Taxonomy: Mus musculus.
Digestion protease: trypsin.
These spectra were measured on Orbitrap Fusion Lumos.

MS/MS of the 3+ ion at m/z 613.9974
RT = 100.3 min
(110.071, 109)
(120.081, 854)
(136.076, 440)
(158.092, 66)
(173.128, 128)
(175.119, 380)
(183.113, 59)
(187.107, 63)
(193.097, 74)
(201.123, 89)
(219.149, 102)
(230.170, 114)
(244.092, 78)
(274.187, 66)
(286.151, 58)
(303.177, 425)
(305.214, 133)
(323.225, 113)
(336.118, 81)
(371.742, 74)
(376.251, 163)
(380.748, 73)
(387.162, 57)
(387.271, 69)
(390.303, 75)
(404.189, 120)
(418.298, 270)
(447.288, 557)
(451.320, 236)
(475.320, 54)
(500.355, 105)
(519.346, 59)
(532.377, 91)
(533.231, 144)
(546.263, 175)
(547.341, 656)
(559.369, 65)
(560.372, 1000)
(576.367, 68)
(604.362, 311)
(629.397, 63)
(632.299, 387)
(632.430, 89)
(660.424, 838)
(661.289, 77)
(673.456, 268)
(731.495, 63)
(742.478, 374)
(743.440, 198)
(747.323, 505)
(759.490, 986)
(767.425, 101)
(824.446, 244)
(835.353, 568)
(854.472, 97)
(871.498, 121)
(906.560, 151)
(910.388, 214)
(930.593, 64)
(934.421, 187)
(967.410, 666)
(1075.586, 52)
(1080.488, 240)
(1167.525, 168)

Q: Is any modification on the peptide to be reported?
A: Yes. The peptide carries the following: a TMTpro tag on the N-terminus.

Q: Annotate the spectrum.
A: 175.119 is y1, 303.177 is y2, 546.263 is y4, 661.289 is y5, 835.353 is y7, 934.421 is y8, 418.298 is b1, 547.341 is b2, 660.424 is b3, 759.490 is b4, 906.560 is b5, 158.092 is y1-NH3, 286.151 is y2-NH3, 390.303 is a1, 519.346 is a2, 632.430 is a3, 731.495 is a4, 187.107 is int VS, 244.092 is int DQ, 120.081 is immonium F, 305.214 is intact tag

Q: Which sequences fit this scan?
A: (tmtpro)-LEIVFVSSDQDQR
How sure: very strong, 99%

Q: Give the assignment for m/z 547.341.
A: Peak at m/z 547.341, assigned b2: the first 2 residues (LE), charge 1+.

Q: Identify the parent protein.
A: Nucleoredoxin (Nxn, P97346), residues 86 to 98.

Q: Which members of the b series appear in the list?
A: b1, b2, b3, b4 and b5.

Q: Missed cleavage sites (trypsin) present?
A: None.